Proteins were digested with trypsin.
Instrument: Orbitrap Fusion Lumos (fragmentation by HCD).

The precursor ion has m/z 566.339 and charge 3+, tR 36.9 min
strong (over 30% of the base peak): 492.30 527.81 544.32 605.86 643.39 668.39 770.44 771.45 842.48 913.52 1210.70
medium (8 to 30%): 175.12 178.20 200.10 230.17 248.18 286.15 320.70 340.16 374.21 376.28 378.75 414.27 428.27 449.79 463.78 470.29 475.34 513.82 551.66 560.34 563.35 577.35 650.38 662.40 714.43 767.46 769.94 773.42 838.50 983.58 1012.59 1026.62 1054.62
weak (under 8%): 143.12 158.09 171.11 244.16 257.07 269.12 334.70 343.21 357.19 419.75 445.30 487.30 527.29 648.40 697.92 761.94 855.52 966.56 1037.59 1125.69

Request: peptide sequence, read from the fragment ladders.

Converting the precursor at m/z 566.339 (3+) to neutral mass gives 1695.995 Da.

y ions in order from the C-terminus, measured from water plus a proton (19.018):
y1 175.12: +156.10 = R
y3 374.21: +199.09 = tentatively A + Q, order unknown
y4 487.30: +113.09 = L/I
y5 544.32: +57.02 = G
y6 643.39: +99.07 = V
y7 714.43: +71.04 = A
y8 771.45: +57.02 = G
y9 842.48: +71.03 = A
y10 913.52: +71.04 = A
y11 1012.59: +99.07 = V
From the final y ion to the full peptide (MH+): 684.41 = a gap, left open

b series from the N-terminal end, starting value H+ (1.007):
b? 855.52: +854.51 = a gap, left open
b? 983.58: +128.06 = tentatively Q, or A + G, order unknown
b? 1054.62: +71.04 = A

Together the steps give [gap 684.41]VAAGAVGL[gap 199.09]R, with each open stretch written as its mass. L is written for L/I.

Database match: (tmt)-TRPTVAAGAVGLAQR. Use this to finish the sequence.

684.41 = (tmt)-TRPT (calculated 684.412)
199.09 = AQ (calculated 199.096)
Calculated mass 1695.995 Da; observed 1695.995 Da.

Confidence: 0.99
Peak labels: y1 = 175.12 | y3 = 374.21 | y4 = 487.30 | y5 = 544.32 | y6 = 643.39 | y7 = 714.43 | y8 = 771.45 | y9 = 842.48 | y10 = 913.52 | y11 = 1012.59 | b2²⁺ = 244.16 | b4²⁺ = 343.21 | b6 = 855.52 | b6²⁺ = 428.27 | b7²⁺ = 463.78 | b8 = 983.58 | b8²⁺ = 492.30 | b9 = 1054.62 | b9²⁺ = 527.81 | b10²⁺ = 577.35 | b11²⁺ = 605.86 | b12²⁺ = 662.40 | b13²⁺ = 697.92 | y1-NH3 = 158.09 | y2-NH3 = 286.15 | y3-NH3 = 357.19 | y5-NH3 = 527.29 | b2-NH3 = 470.29 | b4-NH3 = 668.39 | b4-NH3²⁺ = 334.70 | b5-NH3 = 767.46 | b6-NH3 = 838.50 | b6-NH3²⁺ = 419.75 | b8-NH3 = 966.56 | b9-NH3 = 1037.59 | a9 = 1026.62 | p-H2O³⁺ = 560.34 | VA-CO internal = 143.12 | VA internal = 171.11 | AQ internal = 200.10 | intact tag = 230.17